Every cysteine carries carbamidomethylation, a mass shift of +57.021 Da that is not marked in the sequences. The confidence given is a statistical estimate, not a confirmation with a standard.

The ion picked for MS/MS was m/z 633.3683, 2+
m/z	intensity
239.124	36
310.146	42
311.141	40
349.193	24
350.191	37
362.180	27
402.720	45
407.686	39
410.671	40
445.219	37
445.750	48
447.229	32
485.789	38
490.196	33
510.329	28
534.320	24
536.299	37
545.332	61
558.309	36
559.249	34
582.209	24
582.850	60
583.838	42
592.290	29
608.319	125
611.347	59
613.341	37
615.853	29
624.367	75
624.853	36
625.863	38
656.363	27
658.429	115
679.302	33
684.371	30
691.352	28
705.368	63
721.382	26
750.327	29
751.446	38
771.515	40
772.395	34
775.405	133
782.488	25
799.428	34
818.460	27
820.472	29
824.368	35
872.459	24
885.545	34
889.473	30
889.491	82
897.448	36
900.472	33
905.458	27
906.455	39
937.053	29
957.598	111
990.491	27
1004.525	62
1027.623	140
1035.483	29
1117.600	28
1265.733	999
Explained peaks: {"310.146": "b3", "545.332": "y5", "582.850": "y11(2+)", "608.319": "b6", "624.367": "prec-H2O(2+)", "624.853": "prec-NH3(2+)", "658.429": "y6", "771.515": "y7", "885.545": "y8", "1027.623": "y10", "1265.733": "prec"}
Candidates:
1. THAANILGISIR - confident
Modified residues: none
Calculated monoisotopic mass: 1264.7252 Da
Precursor error: -2.5 ppm
Share of listed intensity explained: 46%
Cleavages seen: 7 of 11
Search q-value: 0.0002
Protein match: Transcriptional regulatory protein FlbD (flbD, P17899)
Protein positions: 417-428
Neutral mass: 1264.722 Da
Order taken from the database: G8-R12

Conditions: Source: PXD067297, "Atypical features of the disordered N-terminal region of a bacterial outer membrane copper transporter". The biological source of the sample is Caulobacter vibrioides NA1000. Sample conditions: strain: NA1000; medium: PYE. Protein digestion was performed with trypsin. Spectra from timsTOF Pro.